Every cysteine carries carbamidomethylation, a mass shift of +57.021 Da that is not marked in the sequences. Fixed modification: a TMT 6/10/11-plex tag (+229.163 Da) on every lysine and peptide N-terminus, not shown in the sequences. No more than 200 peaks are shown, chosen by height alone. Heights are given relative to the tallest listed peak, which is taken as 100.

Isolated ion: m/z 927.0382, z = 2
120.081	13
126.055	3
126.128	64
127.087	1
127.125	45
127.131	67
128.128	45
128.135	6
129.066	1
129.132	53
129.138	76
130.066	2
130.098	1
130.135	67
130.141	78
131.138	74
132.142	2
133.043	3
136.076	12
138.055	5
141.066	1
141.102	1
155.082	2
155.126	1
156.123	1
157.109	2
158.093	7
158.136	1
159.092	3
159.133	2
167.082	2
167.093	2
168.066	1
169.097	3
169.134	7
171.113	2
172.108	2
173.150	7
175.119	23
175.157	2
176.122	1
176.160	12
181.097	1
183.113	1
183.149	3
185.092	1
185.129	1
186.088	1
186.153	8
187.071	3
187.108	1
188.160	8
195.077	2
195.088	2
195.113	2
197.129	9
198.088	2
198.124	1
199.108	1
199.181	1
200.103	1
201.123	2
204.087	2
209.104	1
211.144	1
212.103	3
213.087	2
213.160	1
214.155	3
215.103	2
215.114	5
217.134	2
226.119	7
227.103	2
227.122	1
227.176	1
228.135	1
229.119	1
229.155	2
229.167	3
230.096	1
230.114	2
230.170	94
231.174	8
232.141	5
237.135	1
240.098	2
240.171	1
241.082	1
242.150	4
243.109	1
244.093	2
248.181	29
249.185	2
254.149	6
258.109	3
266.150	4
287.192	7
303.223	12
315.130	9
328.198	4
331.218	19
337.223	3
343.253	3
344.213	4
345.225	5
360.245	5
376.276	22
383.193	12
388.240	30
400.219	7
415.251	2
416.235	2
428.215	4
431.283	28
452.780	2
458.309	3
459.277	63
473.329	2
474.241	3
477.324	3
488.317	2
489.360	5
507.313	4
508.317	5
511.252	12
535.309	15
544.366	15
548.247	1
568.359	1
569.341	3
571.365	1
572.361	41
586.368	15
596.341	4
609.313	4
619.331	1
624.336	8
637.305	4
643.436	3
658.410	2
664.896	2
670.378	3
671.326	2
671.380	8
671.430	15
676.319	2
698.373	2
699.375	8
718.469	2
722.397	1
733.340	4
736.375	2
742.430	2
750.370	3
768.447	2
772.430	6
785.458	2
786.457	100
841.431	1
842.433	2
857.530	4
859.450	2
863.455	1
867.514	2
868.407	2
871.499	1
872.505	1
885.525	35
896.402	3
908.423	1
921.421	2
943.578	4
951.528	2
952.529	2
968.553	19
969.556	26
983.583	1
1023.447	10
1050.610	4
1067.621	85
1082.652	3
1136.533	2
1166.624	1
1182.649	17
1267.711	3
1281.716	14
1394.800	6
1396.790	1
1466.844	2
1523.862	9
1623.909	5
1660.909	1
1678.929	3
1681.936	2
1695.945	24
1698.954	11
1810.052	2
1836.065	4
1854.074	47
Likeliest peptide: TGAIVDVPVGEQILGR (very high)
Modified residues: only the fixed ones; Elemental formula: C79[13C]4H142N21[15N]O25; Error: -0.1 ppm; Share of listed intensity explained: 72%; Cleavages seen: 14 of 15; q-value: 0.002; Order not shown by the fragments: G10-E11
Fragment annotation: 126.128 tag reporter | 127.125 tag reporter | 127.131 tag reporter | 128.128 tag reporter | 128.135 tag reporter | 129.066 internal GA | 129.132 tag reporter | 129.138 tag reporter | 130.135 tag reporter | 130.141 tag reporter | 131.138 tag reporter | 132.142 tag reporter M+1 | 157.109 y1-H2O | 158.093 y1-NH3 | 169.134 internal VP-CO | 171.113 internal LG | 175.119 y1 | 176.122 y1 M+1 | 185.129 internal AI | 187.071 internal GE | 187.108 internal VD-CO | 197.129 internal VP | 199.181 internal IL-CO | 213.160 internal IV | 214.155 internal QI-CO | 215.103 internal VD | 215.114 y2-NH3 | 227.176 internal IL | 230.114 internal EQ-CO | 230.170 intact tag | 231.174 intact tag M+1 | 232.141 y2 | 240.098 internal EQ-H2O | 242.150 internal QI | 254.149 internal PVG | 258.109 internal EQ | 303.223 a1 | 315.130 internal GEQ | 328.198 y3-NH3 | 331.218 b1 | 345.225 y3 | 360.245 a2 | 383.193 internal PVGE | 388.240 b2 | 428.215 internal GEQI | 431.283 a3 | 458.309 y4 | 459.277 b3 | 511.252 internal PVGEQ | 544.366 a4 | 569.341 y5-NH3 | 572.361 b4 | 586.368 y5 | 624.336 internal PVGEQI | 643.436 a5 | 671.430 b5 | 768.447 b6-H2O | 772.430 y7 | 786.457 b6 | 857.530 a7 | 867.514 b7-H2O | 871.499 y8 | 872.505 y8 M+1 | 885.525 b7 | 951.528 y9-NH3 | 968.553 y9 | 1067.621 y10 | 1182.649 y11 | 1267.711 b11 | 1281.716 y12 | 1394.800 y13

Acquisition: Experimental condition: organism: Eulimnogammarus cyaneus; material: whole body; mixed conditions: heat shock (24.6 °C, 24 h), control 6 °C before and after exposition, pooled reference. The peptides result from digestion with trypsin. MS/MS acquired on Q Exactive. The software merged each recognised isotope cluster into one peak at charge 1.